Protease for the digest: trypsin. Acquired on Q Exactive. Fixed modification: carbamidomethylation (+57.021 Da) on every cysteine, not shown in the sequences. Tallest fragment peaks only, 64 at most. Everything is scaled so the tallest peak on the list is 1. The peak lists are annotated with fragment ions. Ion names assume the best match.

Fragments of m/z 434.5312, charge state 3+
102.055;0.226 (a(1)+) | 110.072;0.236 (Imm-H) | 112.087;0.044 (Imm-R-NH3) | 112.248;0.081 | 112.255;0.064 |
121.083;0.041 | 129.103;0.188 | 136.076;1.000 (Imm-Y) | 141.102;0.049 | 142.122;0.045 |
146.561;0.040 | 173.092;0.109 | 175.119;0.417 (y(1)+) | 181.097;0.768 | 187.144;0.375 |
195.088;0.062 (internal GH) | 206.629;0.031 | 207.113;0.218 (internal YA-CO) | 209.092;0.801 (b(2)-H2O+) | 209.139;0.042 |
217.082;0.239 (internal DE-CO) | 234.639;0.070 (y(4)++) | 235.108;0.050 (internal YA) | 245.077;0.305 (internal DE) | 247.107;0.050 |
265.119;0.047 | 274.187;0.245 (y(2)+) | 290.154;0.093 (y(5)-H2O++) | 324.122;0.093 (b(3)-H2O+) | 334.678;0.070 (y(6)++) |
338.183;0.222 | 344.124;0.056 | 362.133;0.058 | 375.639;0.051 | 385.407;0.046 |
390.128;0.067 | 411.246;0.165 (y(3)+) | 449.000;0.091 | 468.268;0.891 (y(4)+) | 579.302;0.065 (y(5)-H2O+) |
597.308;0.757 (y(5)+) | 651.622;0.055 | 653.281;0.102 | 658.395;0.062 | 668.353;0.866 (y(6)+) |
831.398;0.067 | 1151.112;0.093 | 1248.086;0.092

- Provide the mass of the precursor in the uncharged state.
  1300.572 Da. Working: subtract the proton mass 1.00728 from the m/z, then multiply by 3.

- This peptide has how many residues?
  The peptide has 11 residues.

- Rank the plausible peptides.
  EPDEYAEGHVR - firm, 99%

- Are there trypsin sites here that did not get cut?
  Missed sites: 0.

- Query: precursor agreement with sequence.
  Computed m/z 434.5301, giving +2.6 ppm error.

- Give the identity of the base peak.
  mz=136.076; ion=Imm-Y; description=the immonium ion of tyrosine